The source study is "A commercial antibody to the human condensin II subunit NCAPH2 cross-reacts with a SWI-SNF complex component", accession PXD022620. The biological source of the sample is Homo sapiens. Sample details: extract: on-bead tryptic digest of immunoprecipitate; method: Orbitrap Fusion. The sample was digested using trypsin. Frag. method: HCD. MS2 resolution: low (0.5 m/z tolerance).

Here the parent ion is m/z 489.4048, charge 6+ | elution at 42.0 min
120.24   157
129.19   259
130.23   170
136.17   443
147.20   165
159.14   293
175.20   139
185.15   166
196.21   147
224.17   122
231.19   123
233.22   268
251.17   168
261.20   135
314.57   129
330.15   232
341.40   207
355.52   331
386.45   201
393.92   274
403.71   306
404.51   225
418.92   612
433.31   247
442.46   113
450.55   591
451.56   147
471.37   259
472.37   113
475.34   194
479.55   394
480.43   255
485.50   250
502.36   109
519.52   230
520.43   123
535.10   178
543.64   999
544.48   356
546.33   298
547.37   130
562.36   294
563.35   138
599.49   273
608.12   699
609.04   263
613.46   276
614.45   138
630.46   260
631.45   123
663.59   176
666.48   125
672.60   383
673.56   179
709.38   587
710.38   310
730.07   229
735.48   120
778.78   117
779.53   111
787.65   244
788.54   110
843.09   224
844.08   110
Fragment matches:
147.20	y1+
630.46	y5+
450.55	y7++
543.64	y8++
608.12	y9++
787.65	y12++
433.31	b4+
546.33	b5+
709.38	b6+
355.52	b6++
403.71	b7++
485.50	b8++
129.19	y1-H2O+
136.17	imm. Y
547.37	b5+ iso1
631.45	y5+ iso1
710.38	b6+ iso1
ID: ASHHIYPYSSSQDDEEWLRPVMRK (confidence 99%)
Formula: C129H191N37O40S; Monoisotopic mass: 2930.3770 Da; Share of listed intensity explained: 40%; Backbone bonds with an ion: 11 of 23; From protein: SWI/SNF complex subunit SMARCC1 (SMARCC1, Q92922); Position in protein: 202-225; Species: Homo sapiens; Measured neutral mass: 2930.385 Da; Residues the ladder does not order: A1-H4, S9-Q12, D13-E15, L18-R19, P20-R23